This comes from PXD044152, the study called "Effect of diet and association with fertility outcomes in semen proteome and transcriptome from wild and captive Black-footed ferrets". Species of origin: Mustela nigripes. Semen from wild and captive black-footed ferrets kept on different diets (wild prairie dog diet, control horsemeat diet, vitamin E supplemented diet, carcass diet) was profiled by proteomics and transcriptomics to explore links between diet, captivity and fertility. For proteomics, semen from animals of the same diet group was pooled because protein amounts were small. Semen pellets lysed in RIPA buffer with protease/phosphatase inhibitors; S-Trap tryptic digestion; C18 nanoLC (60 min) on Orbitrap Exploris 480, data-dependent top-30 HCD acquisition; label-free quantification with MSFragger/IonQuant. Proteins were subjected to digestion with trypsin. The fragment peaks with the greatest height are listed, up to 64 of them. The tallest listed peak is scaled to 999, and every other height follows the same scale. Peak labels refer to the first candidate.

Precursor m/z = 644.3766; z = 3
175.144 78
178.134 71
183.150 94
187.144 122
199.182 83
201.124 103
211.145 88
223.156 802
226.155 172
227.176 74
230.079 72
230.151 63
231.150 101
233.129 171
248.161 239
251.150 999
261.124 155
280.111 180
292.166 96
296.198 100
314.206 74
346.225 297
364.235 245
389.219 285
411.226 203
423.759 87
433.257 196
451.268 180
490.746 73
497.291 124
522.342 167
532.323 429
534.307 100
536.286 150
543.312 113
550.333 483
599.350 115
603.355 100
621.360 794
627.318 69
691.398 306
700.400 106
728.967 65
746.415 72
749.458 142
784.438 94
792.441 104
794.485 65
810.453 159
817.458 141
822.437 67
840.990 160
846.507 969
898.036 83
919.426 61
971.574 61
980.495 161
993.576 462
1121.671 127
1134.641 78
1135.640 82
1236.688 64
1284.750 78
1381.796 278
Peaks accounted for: PL-CO internal (183.150); LI-CO internal (199.182); IS internal (201.124); PL internal (211.145); a2 (223.156); PK internal (226.155); LI internal (227.176); y2-H2O (230.151); PY-CO internal (233.129); y2 (248.161); b2 (251.150); PY internal (261.124); YK internal (292.166); LIS-H2O internal (296.198); LIS internal (314.206); b3-H2O (346.225); b3 (364.235); PYK internal (389.219); y3 (411.226); y7^2+ (423.759); b4-H2O (433.257); b4 (451.268); y8^2+ (497.291); a5 (522.342); b5-H2O (532.323); b9-H2O^2+ (534.307); PYKF internal (536.286); b9^2+ (543.312); b5 (550.333); y5-H2O (603.355); y5 (621.360); y11^2+ (691.398); PKPLYT internal (700.400); y6 (749.458); b7-H2O (792.441); b7 (810.453); y14^2+ (840.990); y7 (846.507); y8 (993.576); y9 (1121.671); y10 (1284.750); y11 (1381.796)
Leading candidate: HLISVPYKFPKPLYTK, near certain
Molecular formula: C96H147N21O21
Intensity explained: 84%
Precursor neutral mass: 1930.108 Da
Residues whose order the peaks leave open: H1-L2, P12-L13, T15-K16